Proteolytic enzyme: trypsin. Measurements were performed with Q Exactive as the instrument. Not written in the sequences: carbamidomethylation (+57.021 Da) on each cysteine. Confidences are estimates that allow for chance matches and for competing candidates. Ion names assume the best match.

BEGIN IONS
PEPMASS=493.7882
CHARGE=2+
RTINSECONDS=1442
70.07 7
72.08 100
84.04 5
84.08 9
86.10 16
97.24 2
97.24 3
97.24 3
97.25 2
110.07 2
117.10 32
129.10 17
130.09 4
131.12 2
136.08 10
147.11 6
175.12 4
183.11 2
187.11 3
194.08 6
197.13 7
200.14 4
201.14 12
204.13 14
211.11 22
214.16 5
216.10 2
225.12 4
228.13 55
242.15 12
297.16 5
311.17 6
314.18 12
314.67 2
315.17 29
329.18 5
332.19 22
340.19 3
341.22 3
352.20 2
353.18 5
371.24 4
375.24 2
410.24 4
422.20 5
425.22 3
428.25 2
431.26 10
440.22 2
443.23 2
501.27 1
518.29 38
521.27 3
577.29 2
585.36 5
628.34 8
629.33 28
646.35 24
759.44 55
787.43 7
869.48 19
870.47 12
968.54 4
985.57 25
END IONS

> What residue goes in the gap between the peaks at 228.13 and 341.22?
The difference is 113.09, which corresponds to leucine or isoleucine (L/I), residue mass 113.08.

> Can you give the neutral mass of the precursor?
985.562 Da, found by subtracting 1.00728 from the m/z and multiplying the difference by 2.

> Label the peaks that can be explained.
immonium V	72.08
immonium Q-17	84.04
immonium K-17	84.08
immonium L/I	86.10
y1-18	129.10
y1-17	130.09
y1	147.11
y2-17	187.11
a2	200.14
y2	204.13
b2-17	211.11
QI-28 internal	214.16
QS internal	216.10
b2	228.13
QI internal	242.15
IQS-18 internal	311.17
y3-18	314.18
y6-18^2	314.67
y3-17	315.17
IQS internal	329.18
y3	332.19
b3	341.22
IQSV internal	428.25
y4	431.26
QSVQ internal	443.23
y5-17	501.27
y5	518.29
y6-18	628.34
y6-17	629.33
y6	646.35
y7	759.44
y8-18	869.48
y8-17	870.47

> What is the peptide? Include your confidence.
VQIQSVQGK 0.99